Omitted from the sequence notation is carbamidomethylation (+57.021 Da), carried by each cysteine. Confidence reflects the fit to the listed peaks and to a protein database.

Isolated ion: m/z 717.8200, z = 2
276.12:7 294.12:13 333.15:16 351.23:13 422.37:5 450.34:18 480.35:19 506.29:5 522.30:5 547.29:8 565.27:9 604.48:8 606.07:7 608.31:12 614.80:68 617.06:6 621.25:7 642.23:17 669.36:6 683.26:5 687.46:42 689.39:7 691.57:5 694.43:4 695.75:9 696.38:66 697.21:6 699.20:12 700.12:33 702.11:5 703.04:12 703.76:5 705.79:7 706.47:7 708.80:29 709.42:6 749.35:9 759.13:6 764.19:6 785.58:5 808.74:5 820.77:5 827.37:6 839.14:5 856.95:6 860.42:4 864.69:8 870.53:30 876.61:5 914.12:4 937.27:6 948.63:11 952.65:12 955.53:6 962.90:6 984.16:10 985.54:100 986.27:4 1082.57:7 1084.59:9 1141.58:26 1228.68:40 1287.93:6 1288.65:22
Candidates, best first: {"[Carbamyl]-YSGVDFDQWFK": "fairly high, 85%"}
Mods: carbamylation on the N-terminus | Precursor mass error: +0.2 ppm | Share of listed intensity explained: 53% | Bond coverage: 7 of 10 | Stretches of unproven order: S2-G3, F6-D7, W9-F10
Ions assigned:
276.12,b2-H2O
294.12,b2 or y2
333.15,b3-H2O
351.23,b3
422.37,a4
450.34,b4
480.35,y3
547.29,b5-H2O
565.27,b5
608.31,y4
614.80,y10++
694.43,b6-H2O
706.47,y5-NH3
708.80,parent-H2O++
827.37,b7
870.53,y6
955.53,b8
985.54,y7
1084.59,y8
1141.58,y9 or b9
1228.68,y10
1288.65,b10

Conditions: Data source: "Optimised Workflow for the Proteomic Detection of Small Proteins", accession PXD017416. Species sampled: Bacillus subtilis subsp. subtilis str. 168. The proteins underwent trypsin digestion. Dissociation method: CID. Low-resolution MS/MS; allow 0.5 m/z on fragment masses.